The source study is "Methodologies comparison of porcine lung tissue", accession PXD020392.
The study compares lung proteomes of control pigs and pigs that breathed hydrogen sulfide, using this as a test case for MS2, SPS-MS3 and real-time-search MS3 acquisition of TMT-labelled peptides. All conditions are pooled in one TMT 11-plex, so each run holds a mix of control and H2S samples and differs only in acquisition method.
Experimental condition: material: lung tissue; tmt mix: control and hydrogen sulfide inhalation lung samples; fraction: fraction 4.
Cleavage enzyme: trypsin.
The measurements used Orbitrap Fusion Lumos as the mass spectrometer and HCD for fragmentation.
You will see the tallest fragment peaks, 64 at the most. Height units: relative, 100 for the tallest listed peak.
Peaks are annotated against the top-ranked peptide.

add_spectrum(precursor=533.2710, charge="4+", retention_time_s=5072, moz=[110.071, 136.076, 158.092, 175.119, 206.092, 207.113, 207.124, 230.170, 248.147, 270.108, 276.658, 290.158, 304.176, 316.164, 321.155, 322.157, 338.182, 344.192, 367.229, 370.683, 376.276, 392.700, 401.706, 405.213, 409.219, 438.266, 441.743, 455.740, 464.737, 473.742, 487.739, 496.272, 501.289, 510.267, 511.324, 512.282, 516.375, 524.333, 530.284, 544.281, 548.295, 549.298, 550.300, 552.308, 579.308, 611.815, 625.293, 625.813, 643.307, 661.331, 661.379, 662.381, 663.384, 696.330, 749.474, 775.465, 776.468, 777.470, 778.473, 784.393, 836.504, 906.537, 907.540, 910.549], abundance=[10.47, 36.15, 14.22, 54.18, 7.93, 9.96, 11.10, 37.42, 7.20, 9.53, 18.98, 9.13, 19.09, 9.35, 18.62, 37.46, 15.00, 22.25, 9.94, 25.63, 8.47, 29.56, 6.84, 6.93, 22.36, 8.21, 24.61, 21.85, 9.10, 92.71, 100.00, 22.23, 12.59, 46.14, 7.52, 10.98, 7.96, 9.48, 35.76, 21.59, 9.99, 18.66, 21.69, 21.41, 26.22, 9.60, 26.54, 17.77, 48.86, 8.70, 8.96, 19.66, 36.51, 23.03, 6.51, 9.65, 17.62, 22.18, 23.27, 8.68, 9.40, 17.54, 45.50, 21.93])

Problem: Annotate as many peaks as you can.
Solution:
y1+ +R 175.119
y2+ +Y 338.182
y3+ +A 409.219
y4+ +T 510.267
y5+ +D 625.293
y6+ +A 696.330
y7++ +I 405.213
b1+ +[+229.1629]-H 367.229
b2+ +E 496.272
b3+ +M[+15.9949] 643.307
b3++ 322.157
b4++ +P 370.683
b6++ +PH 487.739
b7++ +I 544.281
b8++ +Y 625.813
b9++ +A 661.331
y1-NH3+ 158.092
y2-NH3+ 321.155
b3-CH4SO+ 579.308
Imm-H 110.071
Imm-Y 136.076
intact tag 230.170

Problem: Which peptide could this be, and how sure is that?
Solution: [+229.1629]-HEM[+15.9949]PPHIYAIADTAYR (confidence 0.99)

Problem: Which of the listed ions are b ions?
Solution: b1, b2, b3, b4, b6, b7, b8 and b9.